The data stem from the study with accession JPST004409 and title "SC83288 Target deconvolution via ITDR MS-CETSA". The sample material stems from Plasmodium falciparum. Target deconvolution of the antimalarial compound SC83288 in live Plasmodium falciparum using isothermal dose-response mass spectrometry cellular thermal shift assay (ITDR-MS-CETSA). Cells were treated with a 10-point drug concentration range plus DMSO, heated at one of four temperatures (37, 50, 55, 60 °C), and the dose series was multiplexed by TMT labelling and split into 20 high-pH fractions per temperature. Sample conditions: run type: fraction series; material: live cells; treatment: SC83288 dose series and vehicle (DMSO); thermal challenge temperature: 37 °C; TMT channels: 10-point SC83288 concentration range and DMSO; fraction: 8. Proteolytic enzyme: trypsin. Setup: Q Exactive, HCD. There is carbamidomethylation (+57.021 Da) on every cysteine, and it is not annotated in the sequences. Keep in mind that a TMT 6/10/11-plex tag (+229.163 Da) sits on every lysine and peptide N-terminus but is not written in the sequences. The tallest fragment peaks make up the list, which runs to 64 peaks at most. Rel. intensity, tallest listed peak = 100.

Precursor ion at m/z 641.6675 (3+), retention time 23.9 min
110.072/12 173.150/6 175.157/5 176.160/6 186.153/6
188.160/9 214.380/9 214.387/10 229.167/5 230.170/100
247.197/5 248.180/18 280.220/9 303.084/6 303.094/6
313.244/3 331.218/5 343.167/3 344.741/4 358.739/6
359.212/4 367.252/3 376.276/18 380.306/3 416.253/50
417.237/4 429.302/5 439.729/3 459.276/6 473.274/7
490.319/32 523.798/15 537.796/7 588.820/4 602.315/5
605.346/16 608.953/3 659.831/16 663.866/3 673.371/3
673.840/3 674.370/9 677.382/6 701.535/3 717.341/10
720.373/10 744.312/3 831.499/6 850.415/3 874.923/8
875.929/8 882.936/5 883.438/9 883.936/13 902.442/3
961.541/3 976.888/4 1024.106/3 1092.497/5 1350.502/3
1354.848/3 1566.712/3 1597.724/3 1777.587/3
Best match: KEDNEEDDNK (confidence 0.99)
PTMs: only the fixed ones; Chemical formula: C71[13C]12H134N17[15N]3O31; Monoisotopic mass: 1921.9837 Da; Precursor error: -1.6 ppm; Bonds covered: 8 of 9; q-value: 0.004; Precursor neutral mass: 1921.981 Da
Peak identities: 230.170 intact tag, 358.739 b2²⁺, 376.276 y1, 416.253 b3²⁺, 473.274 b4²⁺, 490.319 y2, 537.796 b5²⁺, 602.315 b6²⁺, 605.346 y3, 659.831 b7²⁺, 717.341 b8²⁺, 720.373 y4, 831.499 b3, 1092.497 y7